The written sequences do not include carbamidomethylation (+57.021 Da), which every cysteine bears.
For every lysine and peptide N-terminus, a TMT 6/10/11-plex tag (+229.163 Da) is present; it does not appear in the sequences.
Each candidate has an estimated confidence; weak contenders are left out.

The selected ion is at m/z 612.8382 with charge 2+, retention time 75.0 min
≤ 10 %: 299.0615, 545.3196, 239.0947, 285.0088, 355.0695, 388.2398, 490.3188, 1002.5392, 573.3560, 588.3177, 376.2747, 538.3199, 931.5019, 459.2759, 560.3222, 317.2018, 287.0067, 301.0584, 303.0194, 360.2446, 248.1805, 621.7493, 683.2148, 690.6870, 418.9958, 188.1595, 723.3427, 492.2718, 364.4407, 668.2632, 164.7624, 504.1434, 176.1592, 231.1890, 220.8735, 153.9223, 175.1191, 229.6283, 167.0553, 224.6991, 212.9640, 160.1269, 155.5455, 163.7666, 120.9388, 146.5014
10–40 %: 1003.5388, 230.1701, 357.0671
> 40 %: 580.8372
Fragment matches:
* 376.2747 = y1 +K
* 490.3188 = y2 +N
* 317.2018 = b1 +S
* 388.2398 = b2 +A
* 459.2759 = b3 +A
* 588.3177 = b4 +E
* 573.3560 = y3-CH4SO
* 360.2446 = a2
* 560.3222 = a4
* 580.8372 = precursor-CH4SO(2+)
* 230.1701 = tag ion
Top hit: SAAEM(ox)NK (90%)
PTMs: oxidation on M5; Monoisotopic mass: 1223.6586 Da; Precursor error: +2.7 ppm; Explained intensity: 50%; Cleavages seen: 6 of 6; Protein's organism: Homo sapiens; Neutral mass: 1223.662 Da; Order not fixed by the main ion series: none

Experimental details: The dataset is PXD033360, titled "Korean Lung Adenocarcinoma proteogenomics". Sampled organism(s): Homo sapiens. Sample details: material: lung tissue; clinical group: never-smoker lung adenocarcinoma without EGFR or ALK alteration; extract: tryptic peptides, high-pH reversed-phase fraction, global proteome; fraction: 13. The protease here was trypsin. Fragment spectra were generated by HCD and measured on Q Exactive.